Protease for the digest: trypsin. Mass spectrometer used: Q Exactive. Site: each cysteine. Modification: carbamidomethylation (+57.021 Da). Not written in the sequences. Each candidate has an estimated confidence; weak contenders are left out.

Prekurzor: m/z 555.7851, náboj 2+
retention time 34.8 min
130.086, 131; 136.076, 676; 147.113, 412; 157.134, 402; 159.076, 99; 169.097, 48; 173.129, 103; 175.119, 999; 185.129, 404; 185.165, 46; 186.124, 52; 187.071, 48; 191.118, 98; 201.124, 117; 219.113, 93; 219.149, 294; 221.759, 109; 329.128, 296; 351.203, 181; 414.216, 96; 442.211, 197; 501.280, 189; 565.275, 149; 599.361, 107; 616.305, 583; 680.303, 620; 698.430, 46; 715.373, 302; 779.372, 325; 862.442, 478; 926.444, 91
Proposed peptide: LAFVN(deam)KM(ox)DR
Reliability: 99%
Competing matches: none in contention
PTMs: deamidation on N5 and oxidation on M7; Calculated mass: 1109.5539 Da; Precursor error: +1.5 ppm; Bonds covered: 5 of 8; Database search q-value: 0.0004
Peaks accounted for:
a2: 157.13
y1: 175.12
b2: 185.13
y4-CH4SO: 501.28
y4: 565.28
y5-CH4SO: 616.31
y5: 680.30
y6-CH4SO: 715.37
y6: 779.37
y7-CH4SO: 862.44
y7: 926.44